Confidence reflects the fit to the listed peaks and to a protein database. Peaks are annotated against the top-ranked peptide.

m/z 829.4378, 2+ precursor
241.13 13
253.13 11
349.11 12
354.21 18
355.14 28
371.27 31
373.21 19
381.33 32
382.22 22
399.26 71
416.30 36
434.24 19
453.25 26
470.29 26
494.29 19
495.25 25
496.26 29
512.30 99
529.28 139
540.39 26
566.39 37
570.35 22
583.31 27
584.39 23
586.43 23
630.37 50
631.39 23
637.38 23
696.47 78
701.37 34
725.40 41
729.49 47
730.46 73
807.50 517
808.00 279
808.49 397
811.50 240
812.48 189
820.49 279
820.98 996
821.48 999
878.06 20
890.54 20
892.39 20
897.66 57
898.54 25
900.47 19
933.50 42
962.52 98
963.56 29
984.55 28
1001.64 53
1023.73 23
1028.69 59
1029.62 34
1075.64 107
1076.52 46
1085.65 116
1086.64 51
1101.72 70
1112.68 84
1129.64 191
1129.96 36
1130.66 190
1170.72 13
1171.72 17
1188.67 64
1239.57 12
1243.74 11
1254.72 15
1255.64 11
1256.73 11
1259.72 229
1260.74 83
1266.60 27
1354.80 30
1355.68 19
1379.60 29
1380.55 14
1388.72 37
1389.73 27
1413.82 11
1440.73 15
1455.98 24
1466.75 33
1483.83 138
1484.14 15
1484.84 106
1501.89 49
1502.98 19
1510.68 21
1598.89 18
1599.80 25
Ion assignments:
m/z 529.28: y4
m/z 630.37: y5 +T
m/z 962.52: y8 +NSM
m/z 1075.64: y9 +I
m/z 1188.67: y10 +I
m/z 1259.72: y11 +A
m/z 1388.72: y12 +E
m/z 1501.89: y13 +L
m/z 399.26: b3 +RLE
m/z 470.29: b4 +A
m/z 583.31: b5 +I
m/z 696.47: b6 +I
m/z 897.66: b8 +NS
m/z 1028.69: b9 +M
m/z 1129.64: b10 +T
m/z 1354.80: b12 +PQ
m/z 1483.83: b13 +E
m/z 512.30: y4-NH3
m/z 381.33: b3-H2O
m/z 453.25: b4-NH3
m/z 566.39: b5-NH3
m/z 1112.68: b10-NH3
m/z 1466.75: b13-NH3
m/z 371.27: a3
m/z 1101.72: a10
m/z 820.49: precursor-H2O²⁺
m/z 631.39: y5 iso1
m/z 898.54: b8 iso1
m/z 963.56: y8 iso1
m/z 1029.62: b9 iso1
m/z 1076.52: y9 iso1
m/z 1260.74: y11 iso1
m/z 1355.68: b12 iso1
m/z 1389.73: y12 iso1
m/z 1502.98: y13 iso1
Possible peptides:
1. RLEAIINSMTPQER (confidence 99%)
Modifications: none | Chemical formula: C69H120N22O23S | Calculated mass: 1656.8617 Da | Mass error: -0.4 ppm | Share of listed intensity explained: 32% | Bonds covered: 11 of 13 | Protein match: Signal recognition particle protein (ffh, A0A1E7YLP2) | Location: 377-390 | Taxon: Acidithiobacillus caldus | Order not fixed by the main ion series: N7-S8, P11-Q12

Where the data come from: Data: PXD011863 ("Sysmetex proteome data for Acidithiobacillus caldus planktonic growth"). Organism: Acidithiobacillus caldus. Recorded for this sample: material: planktonic cells. The protein sample was treated with trypsin for digestion. Run on LTQ Orbitrap Elite. MS2 resolution: low (0.5 m/z tolerance).